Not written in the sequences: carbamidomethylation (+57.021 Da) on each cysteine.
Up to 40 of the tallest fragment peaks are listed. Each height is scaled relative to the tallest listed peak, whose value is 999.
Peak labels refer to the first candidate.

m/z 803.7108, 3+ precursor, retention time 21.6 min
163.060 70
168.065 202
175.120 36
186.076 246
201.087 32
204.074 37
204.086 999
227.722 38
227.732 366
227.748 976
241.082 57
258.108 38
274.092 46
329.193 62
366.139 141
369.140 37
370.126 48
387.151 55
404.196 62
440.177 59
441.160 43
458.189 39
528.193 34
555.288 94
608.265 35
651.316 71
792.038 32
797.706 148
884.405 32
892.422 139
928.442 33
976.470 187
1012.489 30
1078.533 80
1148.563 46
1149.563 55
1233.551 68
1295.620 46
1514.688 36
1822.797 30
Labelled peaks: y1 (175.120); b2-17 (241.082); b2 (258.108); y3 (329.193); b3-18 (369.140); b3-17 (370.126); b3 (387.151); b4-18 (440.177); b4-17 (441.160); b4 (458.189); y5 (555.288); b6-18 (608.265); parent-18^3 (797.706); y17^2 (892.422); y19^2 (976.470)
Putative IDs:
1. QEEAPAPTQEDTGATEAKPEPGR (prob. 90%)
Modified residues: none
Calculated monoisotopic mass: 2408.1092 Da
Precursor error: +0.6 ppm
Bond coverage: 7 of 22
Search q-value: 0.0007
Neutral mass: 2408.111 Da
Order not shown by the fragments: Q1-E2, P5-A6, P7-K18, P19-E20, P21-G22

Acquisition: The peptides result from digestion with trypsin. The experiment used HCD for fragmentation.